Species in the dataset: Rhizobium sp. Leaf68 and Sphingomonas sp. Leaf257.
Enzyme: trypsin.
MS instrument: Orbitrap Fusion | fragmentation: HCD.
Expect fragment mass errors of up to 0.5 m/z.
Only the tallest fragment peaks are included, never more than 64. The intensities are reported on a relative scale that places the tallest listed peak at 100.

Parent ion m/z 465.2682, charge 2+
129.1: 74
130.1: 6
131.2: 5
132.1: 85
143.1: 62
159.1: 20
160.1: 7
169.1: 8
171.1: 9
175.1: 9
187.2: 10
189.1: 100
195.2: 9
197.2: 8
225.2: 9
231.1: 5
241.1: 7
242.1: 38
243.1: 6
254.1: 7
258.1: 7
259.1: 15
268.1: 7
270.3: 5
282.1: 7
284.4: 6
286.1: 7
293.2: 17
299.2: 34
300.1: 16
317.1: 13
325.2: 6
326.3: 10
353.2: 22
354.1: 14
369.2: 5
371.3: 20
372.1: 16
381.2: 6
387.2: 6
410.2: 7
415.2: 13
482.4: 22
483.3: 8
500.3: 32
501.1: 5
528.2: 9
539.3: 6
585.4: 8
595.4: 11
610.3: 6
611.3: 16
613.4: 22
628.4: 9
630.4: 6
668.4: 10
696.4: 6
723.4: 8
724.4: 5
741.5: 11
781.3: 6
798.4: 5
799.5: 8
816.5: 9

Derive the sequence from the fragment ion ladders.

Precursor m/z = 465.2682, charge = 2+, neutral mass = 928.522 Da.

y series from the C-terminal end, starting value H2O + H+ (19.018):
y1 132.1: +113.1 = L/I
y2 189.1: +57.0 = G
y3 317.1: +128.0 = K/Q
y ion 816.5: +499.4 = a stretch that the mass alone does not identify
Gap from the last y ion to MH+: 113.0 = L/I

b series, N-terminal end first, starting from the mass of a proton (1.007):
b2 242.1: +241.1 = a gap consistent with K/Q + L/I
b3 371.3: +129.2 = E
b4 500.3: +129.0 = E
b5 613.4: +113.1 = L/I
b6 741.5: +128.1 = K/Q
Interval from the last b ion to the full peptide (MH+ less H2O): 170.0 = a gap consistent with A + V, or G + L/I

From b 242.1, y 816.5 and the neutral mass: 128.1 = K/Q

Result: LKEELQGL, 928.523 Da (calculated). The ladders do not distinguish L from I or K from Q.

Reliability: 99%
Peak assignments: 132.1 is y1, 171.1 is y2-H2O, 189.1 is y2, 225.2 is b2-NH3, 242.1 is b2, 299.2 is y3-H2O, 317.1 is y3, 353.2 is b3-H2O, 371.3 is b3, 500.3 is b4, 501.1 is b4 isotope, 585.4 is a5, 595.4 is b5-H2O, 613.4 is b5, 723.4 is b6-H2O, 741.5 is b6, 781.3 is b7-NH3, 799.5 is y7-NH3, 816.5 is y7